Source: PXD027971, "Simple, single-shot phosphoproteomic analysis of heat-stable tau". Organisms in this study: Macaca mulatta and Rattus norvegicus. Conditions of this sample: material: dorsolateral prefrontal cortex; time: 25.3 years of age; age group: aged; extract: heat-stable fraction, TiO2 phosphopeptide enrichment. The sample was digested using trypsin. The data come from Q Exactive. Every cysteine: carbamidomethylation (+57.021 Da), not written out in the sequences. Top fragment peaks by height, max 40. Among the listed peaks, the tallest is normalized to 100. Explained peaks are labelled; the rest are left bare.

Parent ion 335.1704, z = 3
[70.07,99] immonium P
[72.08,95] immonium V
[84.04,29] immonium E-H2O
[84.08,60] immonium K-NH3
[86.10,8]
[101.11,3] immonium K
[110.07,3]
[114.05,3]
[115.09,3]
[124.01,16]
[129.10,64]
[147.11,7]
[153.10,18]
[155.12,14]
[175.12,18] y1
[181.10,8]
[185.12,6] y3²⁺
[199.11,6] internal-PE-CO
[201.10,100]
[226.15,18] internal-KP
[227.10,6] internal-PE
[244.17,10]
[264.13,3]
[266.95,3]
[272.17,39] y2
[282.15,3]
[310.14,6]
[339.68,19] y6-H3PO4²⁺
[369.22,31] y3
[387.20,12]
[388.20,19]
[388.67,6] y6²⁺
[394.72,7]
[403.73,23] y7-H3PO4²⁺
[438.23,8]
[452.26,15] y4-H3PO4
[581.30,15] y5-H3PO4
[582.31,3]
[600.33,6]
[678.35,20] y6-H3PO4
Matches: {"VKPET(ph)PPR": "firm"}
Modified residues: phosphorylation on T5 | Formula: C41H71N12O15P | Calculated mass: 1002.4899 Da | Mass error: -0.6 ppm | Matched intensity: 61% | Cleavages seen: 4 of 7 | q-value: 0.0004 | Stretches of unproven order: V1-K2, P3-T5